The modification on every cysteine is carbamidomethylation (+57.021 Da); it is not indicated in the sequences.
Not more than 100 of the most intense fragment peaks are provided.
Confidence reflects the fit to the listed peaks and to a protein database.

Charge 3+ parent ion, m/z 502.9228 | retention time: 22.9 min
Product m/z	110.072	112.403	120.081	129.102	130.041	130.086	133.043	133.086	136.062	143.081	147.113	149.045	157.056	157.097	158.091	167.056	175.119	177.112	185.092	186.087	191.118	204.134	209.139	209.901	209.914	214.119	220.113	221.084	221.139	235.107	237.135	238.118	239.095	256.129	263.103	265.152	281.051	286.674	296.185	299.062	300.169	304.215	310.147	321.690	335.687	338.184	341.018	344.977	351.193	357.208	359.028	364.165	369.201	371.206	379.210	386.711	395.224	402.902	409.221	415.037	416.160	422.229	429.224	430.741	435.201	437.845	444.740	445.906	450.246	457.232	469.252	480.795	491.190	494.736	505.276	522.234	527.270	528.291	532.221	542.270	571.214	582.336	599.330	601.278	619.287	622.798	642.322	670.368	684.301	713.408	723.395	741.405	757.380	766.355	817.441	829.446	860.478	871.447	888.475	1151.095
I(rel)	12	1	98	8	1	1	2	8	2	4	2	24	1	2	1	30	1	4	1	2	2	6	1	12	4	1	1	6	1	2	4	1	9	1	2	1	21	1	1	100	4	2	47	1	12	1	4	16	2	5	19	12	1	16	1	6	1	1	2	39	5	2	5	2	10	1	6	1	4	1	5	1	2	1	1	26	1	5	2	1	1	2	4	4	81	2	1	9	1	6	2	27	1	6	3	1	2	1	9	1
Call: KYHVAAAFPSACGK
Confidence: very strong
Alternatives: -
Modifications: only the fixed ones | Monoisotopic mass: 1505.7449 Da | Precursor error: +1.1 ppm | Matched intensity: 54% | Bond coverage: 11 of 13 | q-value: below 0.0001 | Source protein: Phosphoenolpyruvate carboxykinase [GTP] (pepck, Q0K5F4) | Position in protein: 266-279 | Neutral mass: 1505.747 Da
Identified fragments:
* 110.072 = imm(H)
* 120.081 = imm(F)
* 129.102 = y1-H2O
* 130.086 = y1-NH3
* 133.043 = imm(C(cam))
* 143.081 = int(AA)
* 147.113 = y1
* 157.097 = int(PS-CO)
* 185.092 = int(PS)
* 204.134 = y2
* 209.139 = int(HV-CO)
* 214.119 = int(AAA)
* 237.135 = int(HV)
* 238.118 = int(PSA-H2O)
* 256.129 = int(PSA)
* 300.169 = b5^2
* 310.147 = y6^2
* 335.687 = b6^2
* 364.165 = y3
* 371.206 = b7^2
* 379.210 = int(HVAA)
* 416.160 = int(PSAC)
* 429.224 = b3
* 435.201 = y4
* 444.740 = b8^2
* 522.234 = y5
* 528.291 = b4
* 599.330 = b5
* 601.278 = y6-H2O
* 619.287 = y6
* 670.368 = b6
* 713.408 = a7
* 723.395 = b7-H2O
* 741.405 = b7
* 766.355 = y7
* 860.478 = a8
* 871.447 = b8-NH3
* 888.475 = b8

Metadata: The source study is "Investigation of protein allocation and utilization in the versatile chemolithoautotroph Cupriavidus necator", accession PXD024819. Sample: Cupriavidus necator H16. Digestion: trypsin. Run on Q Exactive HF, fragmented with HCD.